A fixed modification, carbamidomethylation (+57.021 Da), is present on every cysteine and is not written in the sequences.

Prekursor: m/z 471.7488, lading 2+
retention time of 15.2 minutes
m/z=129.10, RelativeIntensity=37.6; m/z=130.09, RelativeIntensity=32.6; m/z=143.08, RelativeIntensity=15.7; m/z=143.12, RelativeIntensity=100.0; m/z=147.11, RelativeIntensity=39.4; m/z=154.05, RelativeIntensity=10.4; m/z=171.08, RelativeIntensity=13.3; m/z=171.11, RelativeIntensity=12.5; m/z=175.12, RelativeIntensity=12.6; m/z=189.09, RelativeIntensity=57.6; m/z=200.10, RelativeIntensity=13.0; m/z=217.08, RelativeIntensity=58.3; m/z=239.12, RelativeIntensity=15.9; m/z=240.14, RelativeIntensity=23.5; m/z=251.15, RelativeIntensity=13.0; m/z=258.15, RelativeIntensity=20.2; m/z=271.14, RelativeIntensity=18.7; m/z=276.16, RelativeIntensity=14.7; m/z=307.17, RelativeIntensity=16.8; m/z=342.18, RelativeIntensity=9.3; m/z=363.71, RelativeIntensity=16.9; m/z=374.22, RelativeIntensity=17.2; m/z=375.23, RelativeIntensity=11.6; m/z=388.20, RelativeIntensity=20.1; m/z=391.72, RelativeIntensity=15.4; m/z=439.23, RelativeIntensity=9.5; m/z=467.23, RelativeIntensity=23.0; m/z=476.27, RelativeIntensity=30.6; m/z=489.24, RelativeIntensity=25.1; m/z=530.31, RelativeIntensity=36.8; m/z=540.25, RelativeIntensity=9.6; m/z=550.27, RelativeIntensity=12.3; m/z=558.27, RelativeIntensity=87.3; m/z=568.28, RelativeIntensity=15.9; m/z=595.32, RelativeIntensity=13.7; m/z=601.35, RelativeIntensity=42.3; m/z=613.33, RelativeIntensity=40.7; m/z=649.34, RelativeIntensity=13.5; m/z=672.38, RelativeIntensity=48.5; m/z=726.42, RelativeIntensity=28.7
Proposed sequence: SELHTVEK [0.99]
Modified residues: none
Precursor mass error: +1.3 ppm
Intensity explained: 50%
Bonds covered: 6 of 7
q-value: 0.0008
Order taken from the database: S1-E2
Assigned peaks:
y1-H2O 129.10
y1-NH3 130.09
y1 147.11
a2 189.09
b2 217.08
internal HT 239.12
internal LH 251.15
y2-H2O 258.15
y2 276.16
y5++ 307.17
y6++ 363.71
y3 375.23
a4 439.23
b4 467.23
y4 476.27
b5-H2O 550.27
b5 568.28
y5-H2O 595.32
y5 613.33
b6-H2O 649.34
y6 726.42

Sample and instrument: Proteolysis was carried out with trypsin. Precursors were fragmented using HCD; instrument: Orbitrap Exploris 480.